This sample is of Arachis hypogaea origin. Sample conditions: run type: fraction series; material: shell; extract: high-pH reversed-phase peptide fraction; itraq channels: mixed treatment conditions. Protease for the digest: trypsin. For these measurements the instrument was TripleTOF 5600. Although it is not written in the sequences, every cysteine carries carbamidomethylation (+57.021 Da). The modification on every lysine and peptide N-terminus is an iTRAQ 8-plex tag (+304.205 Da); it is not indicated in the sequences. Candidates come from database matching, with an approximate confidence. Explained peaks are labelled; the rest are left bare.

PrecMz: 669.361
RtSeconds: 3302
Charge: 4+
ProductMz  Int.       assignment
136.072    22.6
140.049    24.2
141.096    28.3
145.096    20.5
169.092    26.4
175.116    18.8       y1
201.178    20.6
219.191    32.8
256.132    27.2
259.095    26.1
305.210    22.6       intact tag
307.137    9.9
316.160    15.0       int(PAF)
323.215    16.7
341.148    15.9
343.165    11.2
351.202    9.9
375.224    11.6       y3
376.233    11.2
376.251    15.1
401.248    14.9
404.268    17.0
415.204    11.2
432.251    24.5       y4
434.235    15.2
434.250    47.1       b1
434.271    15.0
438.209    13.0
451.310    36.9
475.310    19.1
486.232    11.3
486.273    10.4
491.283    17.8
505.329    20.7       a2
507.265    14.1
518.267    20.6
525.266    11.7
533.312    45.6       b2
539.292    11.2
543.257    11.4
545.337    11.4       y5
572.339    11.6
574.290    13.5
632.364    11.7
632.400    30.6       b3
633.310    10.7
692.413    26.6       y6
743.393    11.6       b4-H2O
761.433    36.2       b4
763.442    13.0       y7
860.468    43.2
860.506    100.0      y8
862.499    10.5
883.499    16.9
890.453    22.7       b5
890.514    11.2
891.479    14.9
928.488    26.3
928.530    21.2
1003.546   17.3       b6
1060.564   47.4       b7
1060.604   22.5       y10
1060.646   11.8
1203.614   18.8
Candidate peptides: {"EVVEEIGVPASSLSIPAFIGISR": "confident, 99%"}
PTMs: only the fixed ones | Matched intensity: 41% | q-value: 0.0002 | Precursor neutral mass: 2673.415 Da | Residues the ladder does not order: V8-L13, S14-I15, I21-S22